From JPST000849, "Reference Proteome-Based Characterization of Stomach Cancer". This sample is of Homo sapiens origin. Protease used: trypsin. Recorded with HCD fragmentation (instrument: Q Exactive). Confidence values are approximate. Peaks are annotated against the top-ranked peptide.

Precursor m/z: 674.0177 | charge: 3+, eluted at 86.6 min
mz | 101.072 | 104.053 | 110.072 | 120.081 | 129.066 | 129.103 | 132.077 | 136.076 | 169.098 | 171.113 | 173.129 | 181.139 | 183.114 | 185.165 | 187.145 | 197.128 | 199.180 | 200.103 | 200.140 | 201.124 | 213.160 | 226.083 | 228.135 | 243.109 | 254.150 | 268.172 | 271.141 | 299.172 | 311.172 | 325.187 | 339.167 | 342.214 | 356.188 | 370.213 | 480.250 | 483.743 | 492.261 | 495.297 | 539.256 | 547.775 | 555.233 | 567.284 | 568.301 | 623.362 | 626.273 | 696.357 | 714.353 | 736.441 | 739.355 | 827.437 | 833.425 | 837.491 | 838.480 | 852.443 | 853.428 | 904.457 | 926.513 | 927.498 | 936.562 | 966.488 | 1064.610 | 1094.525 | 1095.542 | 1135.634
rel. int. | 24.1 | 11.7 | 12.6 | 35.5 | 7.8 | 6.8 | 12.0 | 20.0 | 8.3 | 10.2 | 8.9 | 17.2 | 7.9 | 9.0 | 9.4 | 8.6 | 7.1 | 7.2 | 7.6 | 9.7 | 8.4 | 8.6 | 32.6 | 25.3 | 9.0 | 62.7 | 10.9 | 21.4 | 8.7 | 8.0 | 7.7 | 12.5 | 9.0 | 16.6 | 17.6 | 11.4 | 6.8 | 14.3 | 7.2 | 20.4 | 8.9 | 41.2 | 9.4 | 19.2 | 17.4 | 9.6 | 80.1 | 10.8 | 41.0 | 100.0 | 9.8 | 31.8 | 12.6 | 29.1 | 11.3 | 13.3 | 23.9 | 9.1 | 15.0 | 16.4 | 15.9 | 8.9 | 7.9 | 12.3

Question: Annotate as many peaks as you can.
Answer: {"y1 +R[+6.0201]": 181.139, "y2 +S": 268.172, "y4 +PD": 480.250, "y5 +S": 567.284, "y6 +F": 714.353, "y7 +L": 827.437, "y8 +V": 926.513, "b5": 555.233, "b6 +A": 626.273, "b7 +L": 739.355, "b8 +I": 852.443, "b9 +N": 966.488, "b9++": 483.743, "b10++ +Q": 547.775, "b10-NH3++": 539.256, "internal VL-CO": 185.165, "internal QA": 200.103, "internal IN-CO": 200.140, "internal VL": 213.160, "internal IN": 228.135, "internal NQ": 243.109, "imm Q": 101.072, "imm M": 104.053, "imm H": 110.072, "imm F": 120.081}

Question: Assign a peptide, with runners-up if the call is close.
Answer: MTGHQALINQVLFSPDSR[+6.0201]
Estimated confidence: 99%
Not ruled out: none